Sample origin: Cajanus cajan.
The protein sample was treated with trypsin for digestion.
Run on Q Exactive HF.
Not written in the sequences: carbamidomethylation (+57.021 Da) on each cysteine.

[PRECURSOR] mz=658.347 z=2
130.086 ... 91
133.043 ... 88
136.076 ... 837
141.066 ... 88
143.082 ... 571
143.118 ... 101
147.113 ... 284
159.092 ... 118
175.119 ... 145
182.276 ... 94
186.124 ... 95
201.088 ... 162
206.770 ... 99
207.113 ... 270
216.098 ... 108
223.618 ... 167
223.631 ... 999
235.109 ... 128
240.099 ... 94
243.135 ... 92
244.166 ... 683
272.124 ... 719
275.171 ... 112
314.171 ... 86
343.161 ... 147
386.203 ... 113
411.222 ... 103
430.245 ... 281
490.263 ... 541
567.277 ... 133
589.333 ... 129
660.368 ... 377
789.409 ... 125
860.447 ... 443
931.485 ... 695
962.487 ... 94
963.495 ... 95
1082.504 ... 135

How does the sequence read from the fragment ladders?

The 2+ precursor ion, m/z 658.347, has neutral mass 1314.679 Da.

The y-ion series, read from the C-terminus, with a start of 19.018 (water plus a proton):
y1 147.113: +128.095 = K
y? 275.171: +128.058 = perhaps Q, or A + G (order unknown)
y? 490.263: +215.092 = perhaps N + T, or Q + S (order unknown)
y? 589.333: +99.070 = V
y? 660.368: +71.035 = A
y? 789.409: +129.041 = E
y? 860.447: +71.038 = A
y? 931.485: +71.038 = A
The last y ion falls 384.20 short of MH+, which corresponds to a gap that this step does not resolve

The b ladder begins at 1.007 (a proton) and is read from the N-terminus:
b2 143.082: +142.075 = possibly A + A
b3 272.124: +129.042 = E

Across the two ladders, b 272.124 to the complement of y 931.485: 113.08 = L/I

Reading, N- to C-terminus: <gap 142.075>ELAAEAV<gap 215.092><gap 128.058>K (unresolved stretches are given as masses). Any L could be I.

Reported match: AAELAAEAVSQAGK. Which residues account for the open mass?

The gap of 142.075 is AA, calculated 142.074.
The gap of 215.092 is SQ, calculated 215.091.
The gap of 128.058 is AG, calculated 128.059.
Its calculated mass is 1314.678 Da, and the precursor gives 1314.679.

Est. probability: 0.99
Annotation:
y1-NH3+	130.086
b2+	143.082
y1+	147.113
y2-H2O+	186.124
int(AE)	201.088
int(SQ)	216.098
int(EL)	243.135
b3+	272.124
y3+	275.171
int(AEL)	314.171
int(AAEA)	343.161
y4-NH3+	386.203
y5+	490.263
y6+	589.333
y7+	660.368
y8+	789.409
y9+	860.447
y10+	931.485